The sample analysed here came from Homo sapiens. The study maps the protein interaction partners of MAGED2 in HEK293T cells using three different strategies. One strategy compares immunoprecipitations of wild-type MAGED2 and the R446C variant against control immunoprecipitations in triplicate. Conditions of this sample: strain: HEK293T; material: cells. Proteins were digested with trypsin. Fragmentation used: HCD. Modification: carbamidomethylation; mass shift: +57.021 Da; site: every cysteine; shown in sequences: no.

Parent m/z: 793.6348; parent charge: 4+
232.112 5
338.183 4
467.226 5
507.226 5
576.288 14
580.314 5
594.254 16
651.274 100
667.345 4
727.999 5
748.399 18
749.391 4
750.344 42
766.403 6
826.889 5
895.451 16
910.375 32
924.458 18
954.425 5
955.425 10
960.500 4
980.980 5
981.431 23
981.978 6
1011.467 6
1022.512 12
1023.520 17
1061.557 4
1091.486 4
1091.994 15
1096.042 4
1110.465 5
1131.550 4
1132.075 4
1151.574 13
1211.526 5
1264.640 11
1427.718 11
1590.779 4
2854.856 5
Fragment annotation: [(338.183, "b3"), (467.226, "b4"), (507.226, "y4"), (576.288, "b10(2+)"), (580.314, "b5"), (594.254, "y5"), (651.274, "y6"), (667.345, "b6"), (748.399, "b7-H2O"), (750.344, "y7"), (766.403, "b7"), (895.451, "b8"), (910.375, "y8"), (924.458, "b15(2+)"), (954.425, "y16(2+)"), (981.431, "y9"), (1022.512, "b17-H2O(2+)"), (1023.520, "b9"), (1096.042, "b18(2+)"), (1110.465, "y10"), (1131.550, "b19(2+)"), (1151.574, "b10"), (1211.526, "y11"), (1264.640, "b11"), (1427.718, "b12"), (1590.779, "b13")]
Sequences that fit:
* SIHELSVEQQLYYKEITEACVGSCEAK - 0.99
Formula: C136H215N35O48S2
Calculated mass: 3170.4900 Da
Matched intensity: 83%
Protein match: Transcription initiation factor TFIID subunit 6 (TAF6, P49848)
Species: Homo sapiens